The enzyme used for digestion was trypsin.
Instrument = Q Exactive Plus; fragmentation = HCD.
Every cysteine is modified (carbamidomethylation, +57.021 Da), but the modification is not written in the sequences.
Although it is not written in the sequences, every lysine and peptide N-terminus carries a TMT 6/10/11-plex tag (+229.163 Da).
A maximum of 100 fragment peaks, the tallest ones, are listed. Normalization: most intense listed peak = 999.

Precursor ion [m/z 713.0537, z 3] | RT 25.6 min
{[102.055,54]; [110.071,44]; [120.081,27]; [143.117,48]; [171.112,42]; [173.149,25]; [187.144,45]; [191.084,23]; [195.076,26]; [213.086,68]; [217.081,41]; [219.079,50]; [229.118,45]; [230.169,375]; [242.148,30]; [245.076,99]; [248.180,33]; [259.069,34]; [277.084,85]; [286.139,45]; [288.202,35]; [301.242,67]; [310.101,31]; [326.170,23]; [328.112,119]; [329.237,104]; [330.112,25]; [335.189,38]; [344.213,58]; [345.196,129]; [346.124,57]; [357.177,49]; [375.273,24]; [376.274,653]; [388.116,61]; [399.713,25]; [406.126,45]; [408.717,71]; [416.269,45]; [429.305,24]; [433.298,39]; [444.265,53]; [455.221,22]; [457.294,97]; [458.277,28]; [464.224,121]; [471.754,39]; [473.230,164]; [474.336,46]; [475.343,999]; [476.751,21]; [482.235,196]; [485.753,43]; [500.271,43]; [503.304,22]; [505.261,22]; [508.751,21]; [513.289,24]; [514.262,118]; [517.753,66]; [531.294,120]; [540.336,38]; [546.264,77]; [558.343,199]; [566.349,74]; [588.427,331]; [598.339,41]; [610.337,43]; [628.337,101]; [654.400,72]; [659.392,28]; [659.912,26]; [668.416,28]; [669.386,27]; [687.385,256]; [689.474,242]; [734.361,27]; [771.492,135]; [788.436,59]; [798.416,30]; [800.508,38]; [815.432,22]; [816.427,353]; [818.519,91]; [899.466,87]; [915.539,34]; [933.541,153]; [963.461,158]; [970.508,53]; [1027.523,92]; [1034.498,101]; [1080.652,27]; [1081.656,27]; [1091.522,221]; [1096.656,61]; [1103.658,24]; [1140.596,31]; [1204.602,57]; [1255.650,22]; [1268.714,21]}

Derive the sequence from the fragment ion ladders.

From precursor m/z 713.0537 and charge 3+, the neutral mass comes to 2136.139 Da.

For the y series, read from the C-terminus and start from water plus a proton (19.018):
y1 376.274: +357.256 = K(+229.16)
y2 475.343: +99.069 = V
y3 588.427: +113.084 = L/I
y4 689.474: +101.047 = T
y5 818.519: +129.045 = E
y6 933.541: +115.022 = D
y8 1103.658: +170.117 = maybe A + V, or G + L/I; order not shown
MH+ - last y ion: 1033.49 = residues not identified by this step

With a proton (1.007) as the starting point, the b ladder from the N-terminus reads:
b1 344.213: +343.206 = N with the terminal +229.16
b2 457.294: +113.081 = L/I
b3 558.343: +101.049 = T
b4 687.385: +129.042 = E
b5 816.427: +129.042 = E
b6 963.461: +147.034 = M(+15.99)
b7 1034.498: +71.037 = A
b8 1091.522: +57.024 = G
b9 1204.602: +113.080 = L/I

Match: NLTEEM(ox)AGLDETIVK, calculated mass 2136.139 Da. Telling L from I takes more than these masses.

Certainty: confident, 99%
Ion assignments: 475.343 y(2)+, 376.274 y(1)+, 230.169 whole tag, 816.427 b(5)+, 588.427 y(3)+, 687.385 b(4)+, 689.474 y(4)+, 1091.522 b(8)+, 558.343 b(3)+, 963.461 b(6)+, 933.541 y(6)+, 328.112 internal DET-H2O, 1034.498 b(7)+, 245.076 internal DE, 457.294 b(2)+, 1027.523 b(8)-CH4SO+, 818.519 y(5)+, 899.466 b(6)-CH4SO+, 277.084 internal EM(ox), 388.116 internal EEM(ox)-H2O, 788.436 a(5)+, 344.213 b(1)+, 346.124 internal DET, 1204.602 b(9)+, 102.055 Imm-E, 970.508 b(7)-CH4SO+, 219.079 internal M(ox)A, 357.177 internal AGLD, 143.117 internal GL-CO, 406.126 internal EEM(ox), 229.118 internal LD, 286.139 internal GLD, 171.112 internal GL, 217.081 internal DE-CO, 800.508 y(5)-H2O+, 540.336 b(3)-H2O+, 915.539 y(6)-H2O+, 242.148 internal AGL, 798.416 b(5)-H2O+, 659.392 a(4)+, 429.305 a(2)+, 1103.658 y(8)+, 191.084 internal M(ox)A-CO